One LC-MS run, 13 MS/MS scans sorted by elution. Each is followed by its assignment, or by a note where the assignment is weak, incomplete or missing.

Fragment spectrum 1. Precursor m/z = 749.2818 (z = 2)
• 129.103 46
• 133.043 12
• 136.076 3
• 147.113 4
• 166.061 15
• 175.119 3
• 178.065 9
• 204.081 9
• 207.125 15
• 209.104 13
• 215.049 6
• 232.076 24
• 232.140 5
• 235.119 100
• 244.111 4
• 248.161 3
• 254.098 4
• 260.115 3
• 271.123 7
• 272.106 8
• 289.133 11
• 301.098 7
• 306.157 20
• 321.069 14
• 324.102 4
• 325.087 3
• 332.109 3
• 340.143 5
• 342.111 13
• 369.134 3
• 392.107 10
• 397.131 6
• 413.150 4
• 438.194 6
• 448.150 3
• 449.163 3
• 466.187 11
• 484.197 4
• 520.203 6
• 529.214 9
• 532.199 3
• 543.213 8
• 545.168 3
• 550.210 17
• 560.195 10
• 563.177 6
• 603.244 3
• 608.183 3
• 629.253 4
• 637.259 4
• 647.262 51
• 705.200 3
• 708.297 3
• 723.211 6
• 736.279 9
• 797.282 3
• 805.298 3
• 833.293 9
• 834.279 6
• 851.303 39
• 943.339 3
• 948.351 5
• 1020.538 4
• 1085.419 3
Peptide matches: no reliable match
Measured neutral mass: 1496.549 Da

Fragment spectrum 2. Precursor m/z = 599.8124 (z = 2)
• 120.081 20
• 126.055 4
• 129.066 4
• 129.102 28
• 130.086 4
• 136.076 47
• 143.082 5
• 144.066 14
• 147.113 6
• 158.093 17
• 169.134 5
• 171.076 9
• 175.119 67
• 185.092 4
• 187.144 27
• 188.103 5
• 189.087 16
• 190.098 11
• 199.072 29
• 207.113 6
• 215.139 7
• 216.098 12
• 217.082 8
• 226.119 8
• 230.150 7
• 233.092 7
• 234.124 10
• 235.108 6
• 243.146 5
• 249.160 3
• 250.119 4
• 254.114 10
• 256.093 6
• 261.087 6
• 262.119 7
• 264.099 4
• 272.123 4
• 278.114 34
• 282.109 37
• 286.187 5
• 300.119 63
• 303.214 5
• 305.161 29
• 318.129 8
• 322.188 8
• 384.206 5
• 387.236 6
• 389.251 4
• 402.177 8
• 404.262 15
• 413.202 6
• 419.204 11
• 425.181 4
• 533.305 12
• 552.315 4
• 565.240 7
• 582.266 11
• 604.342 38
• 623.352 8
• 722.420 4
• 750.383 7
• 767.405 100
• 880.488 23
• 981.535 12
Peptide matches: not identified
Measured neutral mass: 1197.610 Da

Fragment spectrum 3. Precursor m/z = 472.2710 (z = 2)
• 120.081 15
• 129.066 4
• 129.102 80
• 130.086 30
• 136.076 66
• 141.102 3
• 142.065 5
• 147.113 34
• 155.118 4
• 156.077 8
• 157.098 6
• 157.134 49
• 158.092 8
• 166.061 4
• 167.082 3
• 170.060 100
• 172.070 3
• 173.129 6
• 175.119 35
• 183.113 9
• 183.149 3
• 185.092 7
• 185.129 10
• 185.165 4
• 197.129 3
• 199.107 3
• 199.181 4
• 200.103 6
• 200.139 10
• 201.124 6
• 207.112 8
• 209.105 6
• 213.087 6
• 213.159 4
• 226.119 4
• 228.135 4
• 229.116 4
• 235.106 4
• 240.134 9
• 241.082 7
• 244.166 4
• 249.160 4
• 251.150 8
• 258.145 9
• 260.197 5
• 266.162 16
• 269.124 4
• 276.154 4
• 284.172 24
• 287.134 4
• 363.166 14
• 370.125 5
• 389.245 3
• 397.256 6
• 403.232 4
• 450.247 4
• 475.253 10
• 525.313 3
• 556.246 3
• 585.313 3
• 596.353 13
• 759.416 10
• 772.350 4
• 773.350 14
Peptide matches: {"ALYAQIHK": 0.95}
Modified residues: none
Error: -1.3 ppm
Source protein: Hydrolase, haloacid dehalogenase-like family (TDE_1878, Q73LI4)
Measured neutral mass: 942.527 Da
Fragment annotation: [(129.102, "y1-H2O"), (130.086, "y1-NH3"), (136.076, "immonium Y"), (147.113, "y1"), (157.134, "a2"), (185.129, "b2"), (266.162, "y2-H2O"), (284.172, "y2"), (363.166, "int(YAQ)"), (397.256, "y3"), (450.247, "int(AQIH)"), (525.313, "y4"), (596.353, "y5"), (759.416, "y6")]

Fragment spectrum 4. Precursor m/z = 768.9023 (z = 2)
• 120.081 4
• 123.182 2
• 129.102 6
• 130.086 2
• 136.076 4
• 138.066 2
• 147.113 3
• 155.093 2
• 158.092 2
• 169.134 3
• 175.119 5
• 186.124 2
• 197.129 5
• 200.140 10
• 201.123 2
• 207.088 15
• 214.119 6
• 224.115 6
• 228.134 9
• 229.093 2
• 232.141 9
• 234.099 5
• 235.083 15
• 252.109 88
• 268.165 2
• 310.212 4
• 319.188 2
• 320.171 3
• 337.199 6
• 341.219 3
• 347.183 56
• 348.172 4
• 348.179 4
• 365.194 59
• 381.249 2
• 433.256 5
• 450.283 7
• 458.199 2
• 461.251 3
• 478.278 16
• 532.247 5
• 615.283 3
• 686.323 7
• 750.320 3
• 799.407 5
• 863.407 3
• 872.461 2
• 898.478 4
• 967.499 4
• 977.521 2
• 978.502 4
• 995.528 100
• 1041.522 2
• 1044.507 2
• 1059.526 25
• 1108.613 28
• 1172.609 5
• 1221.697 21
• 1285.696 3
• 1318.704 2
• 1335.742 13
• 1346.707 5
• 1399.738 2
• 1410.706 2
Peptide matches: {"HSPTPQQSNRTRK": 0.45, "VNVEVEAYTQGTVK": 0.10, "none of these": 0.45}
Measured neutral mass: 1535.790 Da
Fragment annotation under the best match: [(129.102, "y1-H2O"), (130.086, "y1-NH3"), (147.113, "y1"), (207.088, "b2-H2O"), (863.407, "b8"), (872.461, "y7-NH3"), (1399.738, "y12")]

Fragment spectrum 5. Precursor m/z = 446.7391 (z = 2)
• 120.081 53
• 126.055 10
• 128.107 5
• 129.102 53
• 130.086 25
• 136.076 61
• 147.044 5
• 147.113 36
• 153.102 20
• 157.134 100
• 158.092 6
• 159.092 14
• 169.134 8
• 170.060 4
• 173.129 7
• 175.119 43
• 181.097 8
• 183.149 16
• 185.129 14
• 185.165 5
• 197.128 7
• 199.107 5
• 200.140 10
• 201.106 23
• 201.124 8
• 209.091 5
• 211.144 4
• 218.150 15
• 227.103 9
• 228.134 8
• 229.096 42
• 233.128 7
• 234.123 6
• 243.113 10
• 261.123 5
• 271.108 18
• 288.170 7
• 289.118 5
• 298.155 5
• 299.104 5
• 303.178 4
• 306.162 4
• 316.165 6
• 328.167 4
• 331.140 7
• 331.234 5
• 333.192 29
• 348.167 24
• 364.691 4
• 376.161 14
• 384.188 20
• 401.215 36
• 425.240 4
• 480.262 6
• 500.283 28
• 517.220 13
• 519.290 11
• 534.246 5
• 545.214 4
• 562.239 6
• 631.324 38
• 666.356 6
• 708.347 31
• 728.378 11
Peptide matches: {"ALGGNFWK": 0.65, "none of these": 0.35}
Measured neutral mass: 891.464 Da
Fragment annotation: [(120.081, "immonium F"), (129.102, "y1-H2O"), (130.086, "y1-NH3"), (147.113, "y1"), (157.134, "a2"), (159.092, "immonium W"), (185.129, "b2"), (228.134, "int(LGG)"), (316.165, "y2-NH3"), (333.192, "y2"), (376.161, "int(GGNF)"), (480.262, "y3"), (708.347, "y6")]

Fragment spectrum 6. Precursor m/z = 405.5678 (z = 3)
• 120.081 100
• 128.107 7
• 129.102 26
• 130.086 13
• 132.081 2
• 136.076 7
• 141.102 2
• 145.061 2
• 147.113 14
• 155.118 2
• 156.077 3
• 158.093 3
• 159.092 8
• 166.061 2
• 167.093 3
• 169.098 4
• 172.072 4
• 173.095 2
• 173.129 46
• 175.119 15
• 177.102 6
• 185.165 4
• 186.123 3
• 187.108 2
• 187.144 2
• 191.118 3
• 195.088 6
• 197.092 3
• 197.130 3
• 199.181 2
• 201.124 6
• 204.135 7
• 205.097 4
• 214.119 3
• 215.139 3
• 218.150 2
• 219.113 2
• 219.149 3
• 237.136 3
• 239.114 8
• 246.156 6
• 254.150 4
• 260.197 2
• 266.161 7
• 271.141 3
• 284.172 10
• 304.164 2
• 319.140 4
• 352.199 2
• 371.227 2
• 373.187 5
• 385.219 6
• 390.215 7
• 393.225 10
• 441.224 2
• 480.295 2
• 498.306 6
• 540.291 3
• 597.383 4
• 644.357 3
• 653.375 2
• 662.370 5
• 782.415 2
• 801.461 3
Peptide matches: {"SIVNGFVLTHK": 0.95}
Modified residues: none
Error: -0.3 ppm
Source protein: Zinc metalloprotease (TDE_2341, Q73K79)
Measured neutral mass: 1213.682 Da
Fragment annotation: [(120.081, "immonium F"), (129.102, "y1-H2O"), (130.086, "y1-NH3"), (147.113, "y1"), (172.072, "int(NG)"), (173.129, "a2"), (177.102, "int(GF-CO)"), (186.123, "int(VN-CO)"), (187.144, "int(LT-CO)"), (197.130, "int(LT-H2O)"), (201.124, "b2"), (205.097, "int(GF)"), (214.119, "int(VN)"), (215.139, "int(LT)"), (239.114, "int(TH)"), (266.161, "y2-H2O"), (271.141, "int(VNG)"), (284.172, "y2"), (304.164, "int(GFV)"), (319.140, "int(NGF)"), (352.199, "int(LTH)"), (385.219, "y3"), (480.295, "y4-H2O"), (498.306, "y4"), (801.461, "y7")]

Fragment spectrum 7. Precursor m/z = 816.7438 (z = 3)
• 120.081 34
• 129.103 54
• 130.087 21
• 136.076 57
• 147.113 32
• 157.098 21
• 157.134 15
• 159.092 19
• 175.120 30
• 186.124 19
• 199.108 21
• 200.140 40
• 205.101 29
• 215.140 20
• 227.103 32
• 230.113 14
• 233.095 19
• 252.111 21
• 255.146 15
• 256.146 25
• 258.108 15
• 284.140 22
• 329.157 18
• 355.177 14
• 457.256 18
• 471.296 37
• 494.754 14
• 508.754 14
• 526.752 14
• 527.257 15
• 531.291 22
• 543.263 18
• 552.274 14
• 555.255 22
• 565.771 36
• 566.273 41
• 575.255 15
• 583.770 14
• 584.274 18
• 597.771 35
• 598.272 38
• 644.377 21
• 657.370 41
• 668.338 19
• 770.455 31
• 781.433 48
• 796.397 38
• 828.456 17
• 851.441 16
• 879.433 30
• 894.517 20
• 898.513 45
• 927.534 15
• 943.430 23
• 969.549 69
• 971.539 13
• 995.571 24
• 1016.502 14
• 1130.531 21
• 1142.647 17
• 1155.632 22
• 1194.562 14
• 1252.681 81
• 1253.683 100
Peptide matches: unassigned
Measured neutral mass: 2447.210 Da

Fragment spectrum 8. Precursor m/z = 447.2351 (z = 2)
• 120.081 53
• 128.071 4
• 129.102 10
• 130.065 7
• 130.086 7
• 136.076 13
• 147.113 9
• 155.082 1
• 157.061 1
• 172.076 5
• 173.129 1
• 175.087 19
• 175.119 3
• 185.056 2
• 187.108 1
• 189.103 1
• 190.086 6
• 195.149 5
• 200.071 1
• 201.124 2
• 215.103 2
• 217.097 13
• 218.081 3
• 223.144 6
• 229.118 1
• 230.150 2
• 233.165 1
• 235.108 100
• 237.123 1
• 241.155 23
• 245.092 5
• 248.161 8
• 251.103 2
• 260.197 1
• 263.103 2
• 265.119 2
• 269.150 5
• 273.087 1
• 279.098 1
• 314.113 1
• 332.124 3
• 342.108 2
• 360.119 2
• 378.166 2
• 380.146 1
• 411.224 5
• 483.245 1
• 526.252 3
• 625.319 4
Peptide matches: no peptide assigned
Measured neutral mass: 892.456 Da

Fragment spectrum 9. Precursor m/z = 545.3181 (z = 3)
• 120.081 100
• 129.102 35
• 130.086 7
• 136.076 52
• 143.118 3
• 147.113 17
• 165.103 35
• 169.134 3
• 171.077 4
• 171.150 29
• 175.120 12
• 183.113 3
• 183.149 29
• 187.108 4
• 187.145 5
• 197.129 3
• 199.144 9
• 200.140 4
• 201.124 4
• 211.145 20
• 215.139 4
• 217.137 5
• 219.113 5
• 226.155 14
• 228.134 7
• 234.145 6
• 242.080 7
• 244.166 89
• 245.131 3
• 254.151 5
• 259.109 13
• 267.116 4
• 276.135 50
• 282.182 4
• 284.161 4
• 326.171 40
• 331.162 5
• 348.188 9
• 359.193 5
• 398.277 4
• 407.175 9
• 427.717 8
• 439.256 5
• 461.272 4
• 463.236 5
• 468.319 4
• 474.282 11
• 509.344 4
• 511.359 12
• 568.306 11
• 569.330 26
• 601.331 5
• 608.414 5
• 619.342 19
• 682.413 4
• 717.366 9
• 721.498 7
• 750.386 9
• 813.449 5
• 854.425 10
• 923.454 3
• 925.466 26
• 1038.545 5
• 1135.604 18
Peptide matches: no confident match
Measured neutral mass: 1632.932 Da

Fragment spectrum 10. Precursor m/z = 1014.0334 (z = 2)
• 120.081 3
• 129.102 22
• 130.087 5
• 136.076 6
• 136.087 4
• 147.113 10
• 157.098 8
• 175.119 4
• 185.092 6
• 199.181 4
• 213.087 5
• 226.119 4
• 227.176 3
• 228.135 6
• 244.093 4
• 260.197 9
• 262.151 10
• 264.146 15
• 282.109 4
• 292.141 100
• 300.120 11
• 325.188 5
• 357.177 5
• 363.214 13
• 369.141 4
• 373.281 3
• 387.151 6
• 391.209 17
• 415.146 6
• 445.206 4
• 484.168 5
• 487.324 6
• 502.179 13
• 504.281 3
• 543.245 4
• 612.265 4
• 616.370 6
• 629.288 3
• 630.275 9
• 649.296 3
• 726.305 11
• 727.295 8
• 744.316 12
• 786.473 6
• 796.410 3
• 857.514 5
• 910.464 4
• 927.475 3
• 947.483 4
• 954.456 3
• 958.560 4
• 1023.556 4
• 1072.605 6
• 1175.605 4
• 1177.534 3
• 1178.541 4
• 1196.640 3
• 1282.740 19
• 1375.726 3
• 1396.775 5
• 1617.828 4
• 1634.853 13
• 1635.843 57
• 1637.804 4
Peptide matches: {"SPDSDKNPLNTAGIENLIK with an M+1 precursor": 0.90}
Modified residues: none
Measured neutral mass: 2026.052 Da (M+1 peak)
Fragment annotation: [(129.102, "y1-H2O"), (130.087, "y1-NH3"), (147.113, "y1"), (157.098, "a2"), (185.092, "b2"), (260.197, "y2"), (282.109, "b3-H2O"), (300.120, "b3"), (325.188, "int(NPL)"), (357.177, "int(IEN)"), (369.141, "b4-H2O"), (373.281, "y3"), (387.151, "b4"), (415.146, "int(PDSD)"), (445.206, "int(SDKN)"), (484.168, "b5-H2O"), (487.324, "y4"), (502.179, "b5"), (543.245, "int(PDSDK)"), (612.265, "b6-H2O"), (616.370, "y5"), (630.275, "b6"), (726.305, "b7-H2O"), (727.295, "b7-NH3"), (744.316, "b7"), (786.473, "y7"), (857.514, "y8"), (954.456, "b9"), (958.560, "y9"), (1072.605, "y10"), (1282.740, "y12"), (1396.775, "y13")]

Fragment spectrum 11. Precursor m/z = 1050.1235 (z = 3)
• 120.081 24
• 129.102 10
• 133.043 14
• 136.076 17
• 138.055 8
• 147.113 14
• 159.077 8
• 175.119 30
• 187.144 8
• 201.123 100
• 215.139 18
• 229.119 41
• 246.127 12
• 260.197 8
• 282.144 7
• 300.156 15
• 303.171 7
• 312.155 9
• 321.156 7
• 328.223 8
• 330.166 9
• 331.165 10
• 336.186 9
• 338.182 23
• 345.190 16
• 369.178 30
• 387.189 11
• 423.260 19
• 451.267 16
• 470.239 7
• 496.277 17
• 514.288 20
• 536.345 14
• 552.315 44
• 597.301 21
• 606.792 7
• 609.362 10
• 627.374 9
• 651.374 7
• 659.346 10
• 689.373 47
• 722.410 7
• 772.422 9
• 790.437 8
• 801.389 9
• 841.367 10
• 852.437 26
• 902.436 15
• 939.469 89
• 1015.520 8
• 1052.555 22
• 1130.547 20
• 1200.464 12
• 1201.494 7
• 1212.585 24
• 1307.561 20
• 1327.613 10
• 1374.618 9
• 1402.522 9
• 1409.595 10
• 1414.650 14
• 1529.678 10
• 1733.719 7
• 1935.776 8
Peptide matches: no confident match
Measured neutral mass: 3147.349 Da

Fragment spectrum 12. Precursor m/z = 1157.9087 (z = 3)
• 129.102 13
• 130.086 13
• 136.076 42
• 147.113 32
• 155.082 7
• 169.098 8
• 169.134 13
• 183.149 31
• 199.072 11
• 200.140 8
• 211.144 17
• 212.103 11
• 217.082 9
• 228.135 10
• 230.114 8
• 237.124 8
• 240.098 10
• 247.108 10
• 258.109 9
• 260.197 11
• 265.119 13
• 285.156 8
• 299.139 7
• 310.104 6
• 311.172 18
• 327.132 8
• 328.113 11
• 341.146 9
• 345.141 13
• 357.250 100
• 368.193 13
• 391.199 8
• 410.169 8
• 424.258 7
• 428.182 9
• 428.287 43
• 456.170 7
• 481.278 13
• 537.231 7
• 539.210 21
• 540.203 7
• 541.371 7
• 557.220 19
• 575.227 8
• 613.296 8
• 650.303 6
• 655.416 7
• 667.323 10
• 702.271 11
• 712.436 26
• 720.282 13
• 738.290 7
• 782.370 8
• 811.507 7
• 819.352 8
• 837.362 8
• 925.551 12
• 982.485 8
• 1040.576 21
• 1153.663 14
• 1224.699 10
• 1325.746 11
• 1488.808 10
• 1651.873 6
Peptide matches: no peptide assigned
Measured neutral mass: 3470.704 Da

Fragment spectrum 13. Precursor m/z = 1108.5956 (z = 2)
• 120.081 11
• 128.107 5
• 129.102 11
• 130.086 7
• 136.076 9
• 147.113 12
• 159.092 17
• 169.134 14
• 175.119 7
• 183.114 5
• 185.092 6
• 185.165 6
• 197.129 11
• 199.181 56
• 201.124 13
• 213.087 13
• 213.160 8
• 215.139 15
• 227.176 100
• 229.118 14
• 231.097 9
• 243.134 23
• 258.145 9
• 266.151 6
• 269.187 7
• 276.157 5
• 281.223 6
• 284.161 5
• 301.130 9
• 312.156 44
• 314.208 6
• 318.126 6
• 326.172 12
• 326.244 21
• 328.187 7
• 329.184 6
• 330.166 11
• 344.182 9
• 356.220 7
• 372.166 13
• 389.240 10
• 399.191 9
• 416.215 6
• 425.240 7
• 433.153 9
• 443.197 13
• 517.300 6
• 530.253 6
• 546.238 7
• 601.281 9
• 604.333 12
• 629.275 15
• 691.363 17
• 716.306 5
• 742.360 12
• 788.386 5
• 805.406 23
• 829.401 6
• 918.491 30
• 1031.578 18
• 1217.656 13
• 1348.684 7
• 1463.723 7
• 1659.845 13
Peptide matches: no reliable match
Measured neutral mass: 2215.177 Da

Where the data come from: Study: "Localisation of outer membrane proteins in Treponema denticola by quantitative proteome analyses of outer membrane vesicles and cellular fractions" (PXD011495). Organism: Treponema denticola ATCC 35405. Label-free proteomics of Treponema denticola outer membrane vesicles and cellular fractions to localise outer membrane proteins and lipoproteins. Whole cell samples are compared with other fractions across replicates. Conditions of this sample: strain: ATCC 35405. Protease for the digest: trypsin. Instrument: Q Exactive; fragmentation: HCD.